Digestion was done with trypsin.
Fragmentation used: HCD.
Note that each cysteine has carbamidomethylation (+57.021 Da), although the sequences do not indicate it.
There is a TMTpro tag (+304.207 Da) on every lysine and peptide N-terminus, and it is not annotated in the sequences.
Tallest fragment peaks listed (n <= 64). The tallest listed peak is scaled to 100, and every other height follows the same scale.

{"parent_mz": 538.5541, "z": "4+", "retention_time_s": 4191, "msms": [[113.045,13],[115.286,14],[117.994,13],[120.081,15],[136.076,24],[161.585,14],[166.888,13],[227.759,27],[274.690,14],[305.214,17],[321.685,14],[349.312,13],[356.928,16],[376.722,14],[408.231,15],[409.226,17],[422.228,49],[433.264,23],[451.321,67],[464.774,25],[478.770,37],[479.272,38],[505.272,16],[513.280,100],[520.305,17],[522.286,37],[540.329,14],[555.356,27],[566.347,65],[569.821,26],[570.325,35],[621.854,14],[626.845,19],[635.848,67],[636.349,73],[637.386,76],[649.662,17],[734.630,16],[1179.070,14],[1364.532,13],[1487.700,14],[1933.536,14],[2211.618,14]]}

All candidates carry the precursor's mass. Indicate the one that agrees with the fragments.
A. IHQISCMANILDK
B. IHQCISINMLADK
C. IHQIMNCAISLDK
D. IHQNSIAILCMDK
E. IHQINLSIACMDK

Best fit: B

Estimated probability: 0.99
What each peak is:
- 305.214: intact tag
- 422.228: b4^2+
- 451.321: y1
- 478.770: b5^2+
- 479.272: b5^2+ M+1
- 513.280: b6-18^2+
- 522.286: b6^2+
- 555.356: b2
- 566.347: y2
- 569.821: b7-18^2+
- 570.325: b7-18^2+ M+1
- 626.845: b8-18^2+
- 635.848: b8^2+
- 636.349: b8^2+ M+1
- 637.386: y3